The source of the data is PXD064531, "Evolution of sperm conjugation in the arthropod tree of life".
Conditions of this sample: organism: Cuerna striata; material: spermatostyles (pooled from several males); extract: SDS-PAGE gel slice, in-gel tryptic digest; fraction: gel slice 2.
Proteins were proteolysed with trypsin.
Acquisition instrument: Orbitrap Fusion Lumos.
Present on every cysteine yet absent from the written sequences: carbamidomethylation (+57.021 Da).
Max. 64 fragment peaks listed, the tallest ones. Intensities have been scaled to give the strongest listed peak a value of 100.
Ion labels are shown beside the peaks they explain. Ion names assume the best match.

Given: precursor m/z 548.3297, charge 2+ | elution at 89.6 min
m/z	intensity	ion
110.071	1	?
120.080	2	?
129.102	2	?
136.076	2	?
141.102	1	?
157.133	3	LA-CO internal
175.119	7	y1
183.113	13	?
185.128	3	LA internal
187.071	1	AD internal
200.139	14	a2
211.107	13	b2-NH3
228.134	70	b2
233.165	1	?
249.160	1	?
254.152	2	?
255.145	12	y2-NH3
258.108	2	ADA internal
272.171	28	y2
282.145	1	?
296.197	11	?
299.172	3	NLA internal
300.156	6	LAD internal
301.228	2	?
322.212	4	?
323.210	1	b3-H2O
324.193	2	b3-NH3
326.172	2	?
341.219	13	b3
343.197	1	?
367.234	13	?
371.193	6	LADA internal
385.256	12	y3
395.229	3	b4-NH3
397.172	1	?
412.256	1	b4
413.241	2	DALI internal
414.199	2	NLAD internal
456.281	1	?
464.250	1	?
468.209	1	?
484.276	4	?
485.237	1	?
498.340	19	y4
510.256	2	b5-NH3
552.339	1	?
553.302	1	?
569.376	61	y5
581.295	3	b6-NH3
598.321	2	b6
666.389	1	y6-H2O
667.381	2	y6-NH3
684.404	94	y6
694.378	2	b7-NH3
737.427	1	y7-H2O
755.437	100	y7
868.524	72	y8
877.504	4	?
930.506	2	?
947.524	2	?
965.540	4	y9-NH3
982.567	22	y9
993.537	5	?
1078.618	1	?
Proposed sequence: LNLADALIPR, 0.99
Modifications: none; Molecular formula: C49H86N14O14; Error: +0.0 ppm; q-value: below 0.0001; Source protein: cAMP-dependent protein kinase type II regulatory subunit (g.43130, A0A1B6ENV6); Position in protein: 258-267; Neutral mass: 1094.645 Da